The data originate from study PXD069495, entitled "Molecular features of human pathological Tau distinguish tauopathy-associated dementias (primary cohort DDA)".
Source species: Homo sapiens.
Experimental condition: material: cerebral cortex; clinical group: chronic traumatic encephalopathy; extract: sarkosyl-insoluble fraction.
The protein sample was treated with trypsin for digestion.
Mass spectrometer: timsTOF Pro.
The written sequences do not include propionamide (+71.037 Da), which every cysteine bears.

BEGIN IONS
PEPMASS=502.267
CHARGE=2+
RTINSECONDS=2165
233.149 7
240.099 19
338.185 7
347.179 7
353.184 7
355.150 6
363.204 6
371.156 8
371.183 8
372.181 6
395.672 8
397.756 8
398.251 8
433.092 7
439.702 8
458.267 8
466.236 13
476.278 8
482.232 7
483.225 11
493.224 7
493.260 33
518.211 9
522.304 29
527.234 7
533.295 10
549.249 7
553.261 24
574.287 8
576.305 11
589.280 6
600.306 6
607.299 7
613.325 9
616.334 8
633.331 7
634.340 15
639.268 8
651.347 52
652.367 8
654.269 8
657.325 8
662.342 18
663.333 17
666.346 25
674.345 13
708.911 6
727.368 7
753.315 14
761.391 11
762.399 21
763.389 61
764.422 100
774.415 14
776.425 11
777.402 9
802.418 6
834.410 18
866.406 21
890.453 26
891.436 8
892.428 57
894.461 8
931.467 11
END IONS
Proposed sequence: QE(-h2o)IEALYR
Estimated probability: 90%
Modified residues: dehydration on E2 | Theoretical neutral mass: 1002.5134 Da | Bond coverage: 5 of 7 | Protein: Serine/threonine-protein kinase WNK2 (WNK2, Q9Y3S1) | Species: Homo sapiens | Measured neutral mass: 1002.519 Da | Stretches of unproven order: Q1-E2, Y7-R8
Peak identities:
| m/z | ion |
|---|---|
| 764.422 | y6 |
| 651.347 | y5 |
| 493.260 | precursor-H2O++ |
| 522.304 | y4 |
| 666.346 | b6 |
| 553.261 | b5 |
| 240.099 | b2 |
| 482.232 | b4 |
| 338.185 | y2 |
| 633.331 | y5-H2O |
| 353.184 | b3 |